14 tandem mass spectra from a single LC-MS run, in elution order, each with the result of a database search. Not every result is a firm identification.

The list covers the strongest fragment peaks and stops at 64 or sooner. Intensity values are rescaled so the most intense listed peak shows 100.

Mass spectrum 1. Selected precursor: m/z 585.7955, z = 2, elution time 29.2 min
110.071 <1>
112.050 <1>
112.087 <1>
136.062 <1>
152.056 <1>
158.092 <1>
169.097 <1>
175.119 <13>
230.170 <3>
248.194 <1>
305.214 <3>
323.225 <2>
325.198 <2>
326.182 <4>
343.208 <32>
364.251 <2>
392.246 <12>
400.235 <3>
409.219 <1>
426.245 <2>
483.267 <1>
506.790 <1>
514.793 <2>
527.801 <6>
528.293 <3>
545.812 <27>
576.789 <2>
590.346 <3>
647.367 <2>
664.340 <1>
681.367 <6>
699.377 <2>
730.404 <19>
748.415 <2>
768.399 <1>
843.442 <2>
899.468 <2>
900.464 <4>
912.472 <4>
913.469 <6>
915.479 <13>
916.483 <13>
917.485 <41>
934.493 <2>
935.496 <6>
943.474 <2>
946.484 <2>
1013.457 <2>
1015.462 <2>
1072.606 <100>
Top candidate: (tmtpro)-SPTGT(ph)PAR - near certain
Elemental formula: C40[13C]7H81N12[15N]2O18P | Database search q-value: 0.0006 | Protein's organism: Mus musculus
Fragment assignments: 112.087 (imm R-NH3), 158.092 (y1-NH3), 175.119 (y1), 305.214 (tag ion), 325.198 (y3-H2O), 326.182 (y3-NH3), 343.208 (y3), 364.251 (a1), 392.246 (b1), 426.245 (y4-H3PO4), 483.267 (y5-H3PO4), 576.789 (p-H2O(2+)), 590.346 (b3), 647.367 (b4), 681.367 (y7-H3PO4), 730.404 (b5-H3PO4)

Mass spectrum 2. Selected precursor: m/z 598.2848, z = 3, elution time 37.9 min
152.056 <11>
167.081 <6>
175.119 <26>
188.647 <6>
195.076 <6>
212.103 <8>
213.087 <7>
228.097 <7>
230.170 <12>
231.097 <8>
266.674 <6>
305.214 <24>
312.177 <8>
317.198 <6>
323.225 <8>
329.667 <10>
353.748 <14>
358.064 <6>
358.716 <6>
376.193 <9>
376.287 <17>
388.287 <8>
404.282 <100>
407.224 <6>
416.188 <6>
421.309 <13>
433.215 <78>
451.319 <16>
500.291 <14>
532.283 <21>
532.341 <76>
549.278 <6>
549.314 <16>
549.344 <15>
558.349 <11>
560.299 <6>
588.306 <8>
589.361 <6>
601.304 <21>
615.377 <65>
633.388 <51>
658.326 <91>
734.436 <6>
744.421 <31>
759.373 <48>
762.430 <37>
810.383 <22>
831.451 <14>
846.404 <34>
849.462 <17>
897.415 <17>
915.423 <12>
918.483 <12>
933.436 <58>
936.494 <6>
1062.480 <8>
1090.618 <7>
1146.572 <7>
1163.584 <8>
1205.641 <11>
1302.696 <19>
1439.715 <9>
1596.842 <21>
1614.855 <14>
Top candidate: (tmtpro)-VQTESSTGS(ph)VGSNR - near certain
Elemental formula: C62[13C]7H119N20[15N]2O31P | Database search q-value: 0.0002 | Protein's organism: Mus musculus
Fragment assignments: 175.119 (y1), 213.087 (int(TE-H2O)), 231.097 (int(TE)), 305.214 (tag ion), 329.667 (y7-H3PO4(2+)), 376.193 (y3), 376.287 (a1), 404.282 (b1), 416.188 (y4-NH3), 433.215 (y4), 532.283 (y5), 532.341 (b2), 601.304 (y6-H3PO4), 615.377 (b3-H2O), 633.388 (b3), 658.326 (y7-H3PO4), 734.436 (a4), 744.421 (b4-H2O), 759.373 (y8-H3PO4), 762.430 (b4), 831.451 (b5-H2O), 846.404 (y9-H3PO4), 849.462 (b5), 918.483 (b6-H2O), 933.436 (y10-H3PO4), 936.494 (b6), 1062.480 (y11-H3PO4), 1163.584 (b9-H3PO4)

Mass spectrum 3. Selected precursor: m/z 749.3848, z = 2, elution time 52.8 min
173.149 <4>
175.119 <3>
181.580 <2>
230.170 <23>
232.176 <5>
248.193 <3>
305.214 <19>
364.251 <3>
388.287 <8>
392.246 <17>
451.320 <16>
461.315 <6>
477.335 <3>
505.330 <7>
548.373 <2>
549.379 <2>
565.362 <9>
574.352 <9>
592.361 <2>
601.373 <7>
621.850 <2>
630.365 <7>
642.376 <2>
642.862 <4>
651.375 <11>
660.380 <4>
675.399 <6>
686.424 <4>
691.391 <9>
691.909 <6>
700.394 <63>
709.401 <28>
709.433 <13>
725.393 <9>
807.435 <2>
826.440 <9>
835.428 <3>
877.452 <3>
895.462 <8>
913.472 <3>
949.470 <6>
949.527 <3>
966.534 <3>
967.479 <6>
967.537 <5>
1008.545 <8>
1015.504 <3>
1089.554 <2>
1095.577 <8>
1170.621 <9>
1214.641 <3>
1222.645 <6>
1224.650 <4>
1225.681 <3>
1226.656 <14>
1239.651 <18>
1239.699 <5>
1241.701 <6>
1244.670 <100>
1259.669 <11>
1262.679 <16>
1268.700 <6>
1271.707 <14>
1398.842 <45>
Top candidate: (tmtpro)-SLS(ph)TC(cam)NK(tmtpro) - very likely; (tmtpro)-SLST(ph)C(cam)NK(tmtpro) - long shot
Same sequence; the site is what is uncertain.
Elemental formula: C47[13C]14H107N12[15N]4O22PS | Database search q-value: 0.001 | Protein's organism: Mus musculus
Fragment assignments, assuming the first: 305.214 (tag ion), 364.251 (a1), 392.246 (b1), 451.320 (y1), 477.335 (a2), 505.330 (b2), 565.362 (y2), 574.352 (b3-H3PO4), 675.399 (b4-H3PO4), 700.394 (p-H3PO4(2+)), 725.393 (y3), 826.440 (y4), 835.428 (b5-H3PO4), 895.462 (y5-H3PO4), 949.470 (b6-H3PO4), 1008.545 (y6-H3PO4)

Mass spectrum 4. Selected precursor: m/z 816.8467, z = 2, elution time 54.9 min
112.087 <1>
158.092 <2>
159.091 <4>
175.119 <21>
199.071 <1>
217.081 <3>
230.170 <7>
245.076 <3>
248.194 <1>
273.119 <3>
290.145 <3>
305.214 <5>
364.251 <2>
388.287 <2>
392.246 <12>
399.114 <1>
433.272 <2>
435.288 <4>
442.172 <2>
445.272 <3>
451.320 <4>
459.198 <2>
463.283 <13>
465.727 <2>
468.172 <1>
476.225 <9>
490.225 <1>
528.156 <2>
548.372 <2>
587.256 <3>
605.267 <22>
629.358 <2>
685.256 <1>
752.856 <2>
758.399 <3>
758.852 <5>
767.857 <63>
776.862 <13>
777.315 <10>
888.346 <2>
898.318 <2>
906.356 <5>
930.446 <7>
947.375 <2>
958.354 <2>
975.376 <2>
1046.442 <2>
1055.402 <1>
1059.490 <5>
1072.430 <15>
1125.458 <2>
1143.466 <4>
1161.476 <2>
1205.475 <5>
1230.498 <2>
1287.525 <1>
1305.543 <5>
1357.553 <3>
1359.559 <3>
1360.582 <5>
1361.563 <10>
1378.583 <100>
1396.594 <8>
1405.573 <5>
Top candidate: (tmtpro)-SAPS(ph)EGDEWDR - near certain
Elemental formula: C59[13C]7H99N16[15N]2O28P | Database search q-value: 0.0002 | Protein's organism: Mus musculus
Fragment assignments: 112.087 (imm R-NH3), 158.092 (y1-NH3), 159.091 (imm W), 175.119 (y1), 217.081 (int(DE-CO)), 245.076 (int(DE)), 273.119 (y2-NH3), 290.145 (y2), 305.214 (tag ion), 364.251 (a1), 392.246 (b1), 435.288 (a2), 445.272 (b2-H2O), 459.198 (y3-NH3), 463.283 (b2), 476.225 (y3), 587.256 (y4-H2O), 605.267 (y4), 629.358 (b4-H3PO4), 758.399 (b5-H3PO4), 767.857 (p-H3PO4(2+)), 777.315 (y6), 888.346 (y7-H2O), 906.356 (y7), 930.446 (b7-H3PO4), 975.376 (y8-H3PO4), 1059.490 (b8-H3PO4), 1072.430 (y9-H3PO4), 1143.466 (y10-H3PO4)

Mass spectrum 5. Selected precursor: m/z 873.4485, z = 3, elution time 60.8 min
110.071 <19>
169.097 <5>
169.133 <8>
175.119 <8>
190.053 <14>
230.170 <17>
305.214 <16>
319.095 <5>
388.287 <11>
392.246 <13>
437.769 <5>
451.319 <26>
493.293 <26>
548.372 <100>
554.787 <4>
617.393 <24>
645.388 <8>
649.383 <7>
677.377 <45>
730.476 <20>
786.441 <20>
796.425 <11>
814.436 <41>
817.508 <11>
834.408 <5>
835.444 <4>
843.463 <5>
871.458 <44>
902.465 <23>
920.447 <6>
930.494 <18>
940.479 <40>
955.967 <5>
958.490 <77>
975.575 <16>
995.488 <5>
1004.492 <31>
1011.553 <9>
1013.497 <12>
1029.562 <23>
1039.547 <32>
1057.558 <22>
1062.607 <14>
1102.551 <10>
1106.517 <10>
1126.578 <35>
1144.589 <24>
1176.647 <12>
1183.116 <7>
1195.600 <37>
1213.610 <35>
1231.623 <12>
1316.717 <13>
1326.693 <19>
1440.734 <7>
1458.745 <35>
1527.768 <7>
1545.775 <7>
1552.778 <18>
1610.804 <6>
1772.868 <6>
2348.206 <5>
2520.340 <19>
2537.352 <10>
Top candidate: (tmtpro)-STPSHGSVSSLNSTGSLS(ph)PK(tmtpro) - near certain
Elemental formula: C95[13C]14H183N26[15N]4O41P | Protein's organism: Mus musculus
Fragment assignments: 110.071 (imm H), 305.214 (tag ion), 392.246 (b1), 437.769 (y6-H3PO4(2+)), 451.319 (y1), 493.293 (b2), 548.372 (y2), 617.393 (y3-H3PO4), 649.383 (a4), 677.377 (b4), 730.476 (y4-H3PO4), 786.441 (a5), 796.425 (b5-H2O), 814.436 (b5), 817.508 (y5-H3PO4), 843.463 (a6), 871.458 (b6), 930.494 (a7), 940.479 (b7-H2O), 958.490 (b7), 975.575 (y7-H3PO4), 1029.562 (a8), 1039.547 (b8-H2O), 1057.558 (b8), 1062.607 (y8-H3PO4), 1126.578 (b9-H2O), 1144.589 (b9), 1176.647 (y9-H3PO4), 1213.610 (b10-H2O), 1231.623 (b10), 1326.693 (b11-H2O), 1440.734 (b12-H2O), 1458.745 (b12), 1527.768 (b13-H2O), 1545.775 (b13), 1772.868 (b16-H2O)

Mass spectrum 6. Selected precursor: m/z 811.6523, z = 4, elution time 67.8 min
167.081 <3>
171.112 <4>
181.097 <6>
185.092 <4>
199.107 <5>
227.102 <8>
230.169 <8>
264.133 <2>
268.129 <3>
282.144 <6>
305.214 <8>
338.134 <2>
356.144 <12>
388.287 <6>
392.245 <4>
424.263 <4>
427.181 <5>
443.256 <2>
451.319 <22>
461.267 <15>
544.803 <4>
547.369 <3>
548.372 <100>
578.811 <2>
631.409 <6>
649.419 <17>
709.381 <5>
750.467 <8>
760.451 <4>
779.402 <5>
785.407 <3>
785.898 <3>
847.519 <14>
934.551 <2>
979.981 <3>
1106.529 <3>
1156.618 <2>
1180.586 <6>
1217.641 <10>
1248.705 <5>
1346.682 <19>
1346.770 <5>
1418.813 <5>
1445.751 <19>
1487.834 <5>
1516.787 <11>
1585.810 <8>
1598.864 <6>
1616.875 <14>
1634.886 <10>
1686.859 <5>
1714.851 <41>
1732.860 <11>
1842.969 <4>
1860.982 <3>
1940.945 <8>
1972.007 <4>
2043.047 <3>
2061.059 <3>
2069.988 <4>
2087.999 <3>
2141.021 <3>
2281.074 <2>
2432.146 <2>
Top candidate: (tmtpro)-SS(ph)PK(tmtpro)EEVASEPEEAAS(ph)PTTPK(tmtpro) - toss-up; (tmtpro)-SS(ph)PK(tmtpro)EEVAS(ph)EPEEAASPTTPK(tmtpro) - toss-up
Same sequence; the site is what is uncertain.
Protein's organism: Mus musculus
Fragment assignments, assuming the first: 171.112 (int(VA)), 181.097 (int(PT-H2O)), 199.107 (int(PT)), 227.102 (int(EP)), 305.214 (tag ion), 338.134 (int(EPE-H2O)), 356.144 (int(EPE)), 392.245 (b1), 424.263 (y5(2+)), 427.181 (int(PEEA)), 451.319 (y1), 461.267 (b2-H3PO4), 544.803 (b4(2+)), 548.372 (y2), 631.409 (y3-H2O), 649.419 (y3), 750.467 (y4), 847.519 (y5), 979.981 (b12(2+)), 1106.529 (b15-H2O(2+)), 1217.641 (b5), 1248.705 (b6-H3PO4), 1346.682 (b6), 1418.813 (b8-H3PO4), 1445.751 (b7), 1516.787 (b8), 1585.810 (b9-H2O), 1634.886 (b10-H3PO4), 1714.851 (b10-H2O), 1732.860 (b10), 1860.982 (b12-H3PO4), 1940.945 (b12-H2O), 2061.059 (b14-H3PO4), 2069.988 (b13-H2O), 2087.999 (b13), 2141.021 (b14-H2O)

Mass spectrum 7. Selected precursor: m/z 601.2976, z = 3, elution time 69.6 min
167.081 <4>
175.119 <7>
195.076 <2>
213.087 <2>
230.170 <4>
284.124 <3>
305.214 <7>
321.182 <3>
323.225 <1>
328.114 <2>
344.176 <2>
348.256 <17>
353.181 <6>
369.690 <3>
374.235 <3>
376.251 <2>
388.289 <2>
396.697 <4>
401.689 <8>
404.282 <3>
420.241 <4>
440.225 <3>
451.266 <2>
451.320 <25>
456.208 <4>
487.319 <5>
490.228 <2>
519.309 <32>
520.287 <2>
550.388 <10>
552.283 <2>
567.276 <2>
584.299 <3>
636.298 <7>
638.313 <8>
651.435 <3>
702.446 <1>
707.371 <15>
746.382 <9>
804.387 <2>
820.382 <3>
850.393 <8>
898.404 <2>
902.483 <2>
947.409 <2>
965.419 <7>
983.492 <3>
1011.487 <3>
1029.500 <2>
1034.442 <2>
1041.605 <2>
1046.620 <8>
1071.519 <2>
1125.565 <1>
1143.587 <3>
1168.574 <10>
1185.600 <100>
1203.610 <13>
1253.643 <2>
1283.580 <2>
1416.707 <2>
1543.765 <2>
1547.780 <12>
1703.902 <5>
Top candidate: (tmtpro)-VDPGERPES(ph)YLR - near certain
Elemental formula: C69[13C]7H122N19[15N]2O27P | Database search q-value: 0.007 | Protein's organism: Mus musculus
Fragment assignments: 175.119 (y1), 284.124 (int(PGE)), 305.214 (tag ion), 404.282 (b1), 440.225 (int(PGER)), 451.266 (y3), 519.309 (b2), 520.287 (y4-H3PO4), 584.299 (b8-NH3(2+)), 746.382 (y6-H3PO4), 902.483 (y7-H3PO4), 1185.600 (y10-H3PO4), 1253.643 (b9-H3PO4), 1283.580 (y10), 1416.707 (b10-H3PO4)

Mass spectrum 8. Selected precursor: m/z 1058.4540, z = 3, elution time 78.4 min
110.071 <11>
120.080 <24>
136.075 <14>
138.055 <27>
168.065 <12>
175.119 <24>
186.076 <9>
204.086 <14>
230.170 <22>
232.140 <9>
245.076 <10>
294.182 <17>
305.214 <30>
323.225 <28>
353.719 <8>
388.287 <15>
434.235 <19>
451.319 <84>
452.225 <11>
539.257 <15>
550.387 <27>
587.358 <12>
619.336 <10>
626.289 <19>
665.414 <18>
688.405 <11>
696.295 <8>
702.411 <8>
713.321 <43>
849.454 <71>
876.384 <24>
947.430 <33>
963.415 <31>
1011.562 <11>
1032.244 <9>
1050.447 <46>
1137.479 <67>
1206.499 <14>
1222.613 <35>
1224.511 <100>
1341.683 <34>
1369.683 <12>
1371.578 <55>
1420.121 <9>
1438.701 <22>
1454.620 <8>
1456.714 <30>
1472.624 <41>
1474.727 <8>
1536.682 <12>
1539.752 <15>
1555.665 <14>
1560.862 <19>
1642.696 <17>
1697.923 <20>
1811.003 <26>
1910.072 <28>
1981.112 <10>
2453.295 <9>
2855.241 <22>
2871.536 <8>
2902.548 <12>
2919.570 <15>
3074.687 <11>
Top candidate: (tmtpro)-RGS(ph)FDATGSGFSM(ox)TFSSSSYSSSGYGR - near certain
Elemental formula: C125[13C]7H195N34[15N]2O51PS | Protein's organism: Mus musculus
Fragment assignments: 120.080 (imm F), 136.075 (imm Y), 175.119 (y1), 232.140 (y2), 294.182 (b3-H3PO4(2+)), 305.214 (tag ion), 452.225 (y4), 539.257 (y5), 587.358 (b3-H3PO4), 626.289 (y6), 696.295 (y7-NH3), 713.321 (y7), 849.454 (b5-H3PO4), 876.384 (y8), 947.430 (b5), 963.415 (y9), 1050.447 (y10), 1137.479 (y11), 1206.499 (y12-H2O), 1222.613 (b10-H3PO4), 1224.511 (y12), 1369.683 (b11-H3PO4), 1371.578 (y13), 1454.620 (y14-H2O), 1456.714 (b12-H3PO4), 1472.624 (y14), 1536.682 (b12-H2O), 1555.665 (y15-CH4SO), 1642.696 (y16-CH4SO)

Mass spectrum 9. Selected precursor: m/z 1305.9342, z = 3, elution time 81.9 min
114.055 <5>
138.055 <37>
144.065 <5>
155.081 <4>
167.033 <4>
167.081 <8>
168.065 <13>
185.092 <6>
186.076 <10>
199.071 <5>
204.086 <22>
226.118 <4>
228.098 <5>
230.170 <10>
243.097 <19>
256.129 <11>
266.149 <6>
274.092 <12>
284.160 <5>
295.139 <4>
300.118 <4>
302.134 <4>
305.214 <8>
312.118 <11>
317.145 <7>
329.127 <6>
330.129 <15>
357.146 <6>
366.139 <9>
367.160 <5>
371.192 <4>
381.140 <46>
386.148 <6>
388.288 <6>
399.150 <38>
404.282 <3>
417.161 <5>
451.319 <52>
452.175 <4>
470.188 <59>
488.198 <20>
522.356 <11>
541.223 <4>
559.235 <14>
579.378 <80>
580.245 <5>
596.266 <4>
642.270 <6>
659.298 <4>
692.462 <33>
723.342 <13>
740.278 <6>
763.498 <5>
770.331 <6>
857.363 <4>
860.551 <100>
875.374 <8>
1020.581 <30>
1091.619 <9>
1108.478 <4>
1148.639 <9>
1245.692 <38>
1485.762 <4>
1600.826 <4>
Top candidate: (ac)-AESSAATQSPSVSSSSSGAEPSALGGGGGS(ph)PGAC(cam)PALGAK(tmtpro) - long shot; (ac)-AESSAATQSPS(ph)VSSSSSGAEPSALGGGGGSPGAC(cam)PALGAK(tmtpro) - long shot; (ac)-AESSAATQSPSVS(ph)SSSSGAEPSALGGGGGSPGAC(cam)PALGAK(tmtpro) - long shot; (ac)-AESSAATQSPSVSS(ph)SSSGAEPSALGGGGGSPGAC(cam)PALGAK(tmtpro) - long shot
Same sequence; the site is what is uncertain.
Fragment assignments, assuming the first: 114.055 (b1), 155.081 (int(PG)), 167.081 (int(SP-H2O)), 185.092 (int(SP)), 226.118 (int(PGA)), 243.097 (b2), 256.129 (int(PSA)), 266.149 (int(PSV-H2O)), 284.160 (int(PSV)), 302.134 (a3), 305.214 (tag ion), 312.118 (b3-H2O), 317.145 (int(TQS)), 329.127 (int(AC(cam)P)), 330.129 (b3), 371.192 (int(SPSV)), 386.148 (int(PGAC(cam))), 399.150 (b4-H2O), 417.161 (b4), 451.319 (y1), 470.188 (b5-H2O), 488.198 (b5), 522.356 (y2), 541.223 (b6-H2O), 559.235 (b6), 579.378 (y3), 642.270 (b7-H2O), 692.462 (y4), 763.498 (y5), 770.331 (b8-H2O), 857.363 (b9-H2O), 860.551 (y6), 875.374 (b9), 1020.581 (y7), 1091.619 (y8), 1148.639 (y9), 1245.692 (y10)

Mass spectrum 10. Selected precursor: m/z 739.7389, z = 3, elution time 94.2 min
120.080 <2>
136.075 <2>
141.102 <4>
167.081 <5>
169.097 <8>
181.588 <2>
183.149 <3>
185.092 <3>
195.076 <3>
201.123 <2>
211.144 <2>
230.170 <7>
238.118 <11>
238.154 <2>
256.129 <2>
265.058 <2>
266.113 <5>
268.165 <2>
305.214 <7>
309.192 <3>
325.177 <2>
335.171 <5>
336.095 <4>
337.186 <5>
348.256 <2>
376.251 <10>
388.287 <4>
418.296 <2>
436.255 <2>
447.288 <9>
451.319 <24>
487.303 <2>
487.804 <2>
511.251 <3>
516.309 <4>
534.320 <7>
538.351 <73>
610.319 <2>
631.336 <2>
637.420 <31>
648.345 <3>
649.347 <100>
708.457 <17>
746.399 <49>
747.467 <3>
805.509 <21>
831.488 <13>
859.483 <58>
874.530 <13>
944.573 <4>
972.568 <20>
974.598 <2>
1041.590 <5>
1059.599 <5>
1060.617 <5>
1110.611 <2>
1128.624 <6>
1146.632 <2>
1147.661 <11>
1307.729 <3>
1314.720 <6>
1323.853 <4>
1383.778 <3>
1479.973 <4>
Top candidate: (tmtpro)-AASDPLLSSVS(ph)PAVSK(tmtpro) - near certain
Elemental formula: C82[13C]14H164N19[15N]4O33P | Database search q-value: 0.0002 | Protein's organism: Mus musculus
Fragment assignments: 141.102 (int(PA-CO)), 169.097 (int(PA)), 183.149 (int(PL-CO)), 201.123 (int(LS)), 211.144 (int(PL)), 265.058 (int(S(ph)P)), 268.165 (int(PAV)), 305.214 (tag ion), 336.095 (int(S(ph)PA)), 348.256 (a1), 376.251 (b1), 447.288 (b2), 451.319 (y1), 487.303 (y7-H3PO4(2+)), 487.804 (y7-H3PO4(2+) isotope), 516.309 (b3-H2O), 534.320 (b3), 538.351 (y2), 631.336 (b4-H2O), 637.420 (y3), 649.347 (b4), 708.457 (y4), 746.399 (b5), 805.509 (y5), 831.488 (a6), 859.483 (b6), 874.530 (y6-H3PO4), 944.573 (a7), 972.568 (b7), 1041.590 (b8-H2O), 1059.599 (b8), 1128.624 (b9-H2O), 1146.632 (b9), 1147.661 (y9-H3PO4), 1314.720 (b11-H3PO4)

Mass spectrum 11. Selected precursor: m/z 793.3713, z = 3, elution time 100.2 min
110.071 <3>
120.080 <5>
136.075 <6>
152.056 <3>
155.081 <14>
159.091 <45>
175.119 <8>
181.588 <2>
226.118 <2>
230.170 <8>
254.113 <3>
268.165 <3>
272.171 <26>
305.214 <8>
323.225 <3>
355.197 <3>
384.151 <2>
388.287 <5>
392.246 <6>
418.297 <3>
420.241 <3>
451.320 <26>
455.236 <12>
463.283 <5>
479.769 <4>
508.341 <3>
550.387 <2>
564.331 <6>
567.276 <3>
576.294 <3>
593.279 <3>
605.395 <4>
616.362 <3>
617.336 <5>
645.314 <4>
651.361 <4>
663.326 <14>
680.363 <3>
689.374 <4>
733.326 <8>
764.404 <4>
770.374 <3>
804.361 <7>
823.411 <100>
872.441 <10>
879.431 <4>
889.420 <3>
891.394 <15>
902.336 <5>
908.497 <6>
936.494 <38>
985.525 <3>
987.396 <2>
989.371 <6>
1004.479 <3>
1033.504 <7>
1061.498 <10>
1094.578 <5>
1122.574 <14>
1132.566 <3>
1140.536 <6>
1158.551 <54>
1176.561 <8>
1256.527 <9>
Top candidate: (tmtpro)-SATSGDIWPGLSAYDNS(ph)PR - near certain
Elemental formula: C94[13C]7H154N25[15N]2O37P | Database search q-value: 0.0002 | Protein's organism: Mus musculus
Fragment assignments: 136.075 (imm Y), 155.081 (int(PG)), 159.091 (imm W), 175.119 (y1), 268.165 (int(PGL)), 272.171 (y2), 305.214 (tag ion), 355.197 (int(PGLS)), 392.246 (b1), 455.236 (y4-H3PO4), 463.283 (b2), 564.331 (b3), 651.361 (b4), 733.326 (y6-H3PO4), 804.361 (y7-H3PO4), 823.411 (b6), 891.394 (y8-H3PO4), 902.336 (y7), 908.497 (a7), 936.494 (b7), 989.371 (y8), 1004.479 (y9-H3PO4), 1061.498 (y10-H3PO4), 1094.578 (a8), 1122.574 (b8), 1158.551 (y11-H3PO4), 1256.527 (y11)

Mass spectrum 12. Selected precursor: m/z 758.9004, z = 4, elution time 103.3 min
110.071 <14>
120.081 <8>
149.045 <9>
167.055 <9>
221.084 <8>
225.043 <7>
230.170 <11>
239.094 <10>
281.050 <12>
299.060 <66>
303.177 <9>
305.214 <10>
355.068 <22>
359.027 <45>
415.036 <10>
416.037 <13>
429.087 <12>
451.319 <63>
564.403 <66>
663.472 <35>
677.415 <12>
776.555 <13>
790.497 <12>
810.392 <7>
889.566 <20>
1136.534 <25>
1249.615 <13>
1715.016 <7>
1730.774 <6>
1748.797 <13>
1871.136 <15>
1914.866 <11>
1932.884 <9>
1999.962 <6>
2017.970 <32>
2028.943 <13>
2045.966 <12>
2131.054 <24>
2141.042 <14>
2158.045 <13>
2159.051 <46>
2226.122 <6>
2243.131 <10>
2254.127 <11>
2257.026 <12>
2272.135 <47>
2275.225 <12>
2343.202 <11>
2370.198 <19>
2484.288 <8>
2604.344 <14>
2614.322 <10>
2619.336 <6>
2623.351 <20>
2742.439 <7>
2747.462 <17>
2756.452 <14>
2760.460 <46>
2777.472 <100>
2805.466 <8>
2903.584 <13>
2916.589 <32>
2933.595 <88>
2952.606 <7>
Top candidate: (tmtpro)-TS(ph)SEEEDNRREEPSLLLVLK(tmtpro) - toss-up; (tmtpro)-TSS(ph)EEEDNRREEPSLLLVLK(tmtpro) - long shot; (tmtpro)-T(ph)SSEEEDNRREEPSLLLVLK(tmtpro) - long shot
Same sequence; the site is what is uncertain.
Protein's organism: Mus musculus
Fragment assignments, assuming the first: 305.214 (tag ion), 451.319 (y1), 564.403 (y2), 663.472 (y3), 776.555 (y4), 1748.797 (b12-H3PO4), 1871.136 (y13), 1932.884 (b14-H3PO4), 2045.966 (b15-H3PO4), 2159.051 (b16-H3PO4), 2257.026 (b16), 2272.135 (b17-H3PO4), 2484.288 (b19-H3PO4)

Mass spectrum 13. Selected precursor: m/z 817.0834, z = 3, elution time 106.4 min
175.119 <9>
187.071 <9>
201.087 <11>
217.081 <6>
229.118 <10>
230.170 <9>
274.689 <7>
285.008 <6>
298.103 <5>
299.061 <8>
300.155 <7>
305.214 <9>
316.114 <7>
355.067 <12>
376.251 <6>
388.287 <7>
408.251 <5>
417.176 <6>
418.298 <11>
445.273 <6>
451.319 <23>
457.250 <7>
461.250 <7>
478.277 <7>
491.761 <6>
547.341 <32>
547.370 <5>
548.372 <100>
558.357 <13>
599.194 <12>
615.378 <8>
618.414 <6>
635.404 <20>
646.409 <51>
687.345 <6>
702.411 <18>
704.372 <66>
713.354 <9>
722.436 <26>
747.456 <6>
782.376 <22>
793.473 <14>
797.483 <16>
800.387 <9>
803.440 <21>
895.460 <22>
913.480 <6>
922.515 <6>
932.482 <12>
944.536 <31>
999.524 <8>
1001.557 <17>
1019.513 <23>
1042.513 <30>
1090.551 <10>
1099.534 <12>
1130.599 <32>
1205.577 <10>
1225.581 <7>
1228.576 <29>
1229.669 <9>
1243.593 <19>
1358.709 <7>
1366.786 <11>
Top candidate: (tmtpro)-AS(ph)LGSLEGEVEAEASSPK(tmtpro) - near certain
Elemental formula: C89[13C]14H172N21[15N]4O40P | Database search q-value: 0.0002 | Protein's organism: Mus musculus
Fragment assignments: 187.071 (int(EG)), 201.087 (int(EA)), 229.118 (int(EV)), 274.689 (y2(2+)), 298.103 (int(EGE-H2O)), 300.155 (int(LEG)), 305.214 (tag ion), 316.114 (int(EGE)), 376.251 (b1), 445.273 (b2-H3PO4), 451.319 (y1), 548.372 (y2), 558.357 (b3-H3PO4), 615.378 (b4-H3PO4), 635.404 (y3), 702.411 (b5-H3PO4), 704.372 (y11(2+)), 713.354 (b4), 722.436 (y4), 782.376 (b5-H2O), 793.473 (y5), 800.387 (b5), 895.460 (b6-H2O), 922.515 (y6), 944.536 (b7-H3PO4), 1001.557 (b8-H3PO4), 1042.513 (b7), 1099.534 (b8), 1130.599 (b9-H3PO4), 1228.576 (b9), 1229.669 (b10-H3PO4), 1358.709 (b11-H3PO4)

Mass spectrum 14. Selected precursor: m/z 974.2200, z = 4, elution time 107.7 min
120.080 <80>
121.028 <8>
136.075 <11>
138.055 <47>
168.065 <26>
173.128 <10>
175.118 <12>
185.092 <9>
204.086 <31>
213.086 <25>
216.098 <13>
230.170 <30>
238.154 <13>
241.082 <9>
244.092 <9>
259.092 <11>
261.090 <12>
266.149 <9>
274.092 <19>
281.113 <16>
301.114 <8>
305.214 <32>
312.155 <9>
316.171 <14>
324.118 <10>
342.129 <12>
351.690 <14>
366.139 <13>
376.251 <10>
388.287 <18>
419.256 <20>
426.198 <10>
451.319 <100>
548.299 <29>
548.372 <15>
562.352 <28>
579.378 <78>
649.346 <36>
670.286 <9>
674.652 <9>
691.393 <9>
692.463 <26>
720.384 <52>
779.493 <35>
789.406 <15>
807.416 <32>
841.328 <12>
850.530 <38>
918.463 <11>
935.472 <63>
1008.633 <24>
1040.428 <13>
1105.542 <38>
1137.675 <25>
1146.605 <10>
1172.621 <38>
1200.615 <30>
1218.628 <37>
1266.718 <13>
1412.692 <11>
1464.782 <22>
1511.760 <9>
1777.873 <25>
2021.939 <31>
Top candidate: (tmtpro)-NETASQTS(ph)LPDVNNEGDQAVMEETVASLQK(tmtpro) - toss-up; (tmtpro)-NETASQT(ph)SLPDVNNEGDQAVMEETVASLQK(tmtpro) - toss-up
Same sequence; the site is what is uncertain.
Protein's organism: Mus musculus
Fragment assignments, assuming the first: 185.092 (int(PD-CO)), 213.086 (int(PD)), 216.098 (int(SQ)), 241.082 (int(EE-H2O)), 244.092 (int(NE)), 259.092 (int(EE)), 261.090 (int(ME)), 301.114 (int(NEG)), 305.214 (tag ion), 312.155 (int(PDV)), 419.256 (b1), 426.198 (int(PDVN)), 451.319 (y1), 548.299 (b2), 562.352 (y2-NH3), 579.378 (y2), 649.346 (b3), 692.463 (y3), 720.384 (b4), 779.493 (y4), 789.406 (b5-H2O), 807.416 (b5), 850.530 (y5), 935.472 (b6), 1105.542 (b8-H3PO4), 1218.628 (b9-H3PO4)

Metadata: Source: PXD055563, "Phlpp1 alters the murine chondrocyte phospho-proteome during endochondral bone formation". In terms of species, the sample is from Mus musculus. Enzymatic digestion was performed using trypsin. Instrument for these spectra: Orbitrap Fusion Lumos.